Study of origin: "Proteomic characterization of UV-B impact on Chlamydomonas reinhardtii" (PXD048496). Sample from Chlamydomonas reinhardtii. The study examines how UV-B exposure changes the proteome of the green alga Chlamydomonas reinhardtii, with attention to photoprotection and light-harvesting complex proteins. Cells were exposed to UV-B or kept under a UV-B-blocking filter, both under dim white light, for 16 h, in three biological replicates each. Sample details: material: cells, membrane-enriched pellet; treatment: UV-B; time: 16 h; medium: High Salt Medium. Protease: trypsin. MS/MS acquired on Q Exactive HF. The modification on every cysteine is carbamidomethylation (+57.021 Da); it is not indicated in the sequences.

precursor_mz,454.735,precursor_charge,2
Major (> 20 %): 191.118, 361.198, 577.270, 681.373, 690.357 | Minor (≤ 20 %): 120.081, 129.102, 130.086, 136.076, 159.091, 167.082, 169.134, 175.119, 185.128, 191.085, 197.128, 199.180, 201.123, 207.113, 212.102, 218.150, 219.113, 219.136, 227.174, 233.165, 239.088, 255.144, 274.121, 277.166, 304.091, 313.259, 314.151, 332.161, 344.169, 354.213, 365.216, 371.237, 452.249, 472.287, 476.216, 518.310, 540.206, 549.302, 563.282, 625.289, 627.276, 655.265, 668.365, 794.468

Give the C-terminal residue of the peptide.
Arginine (R)

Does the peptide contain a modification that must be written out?
No modifications to list.

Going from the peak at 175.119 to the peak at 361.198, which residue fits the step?
A residue mass of 186.079, that of tryptophan (W), matches the observed gap of 186.079.

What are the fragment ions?
175.119 (y1); 361.198 (y2); 577.270 (y4); 690.357 (y5); 219.113 (b2); 344.169 (y2-NH3); 191.118 (a2); 120.081 (imm. F); 159.091 (imm. W)

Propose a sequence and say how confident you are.
AFLTDWR
Chance of being right: 0.99
Could also be: none found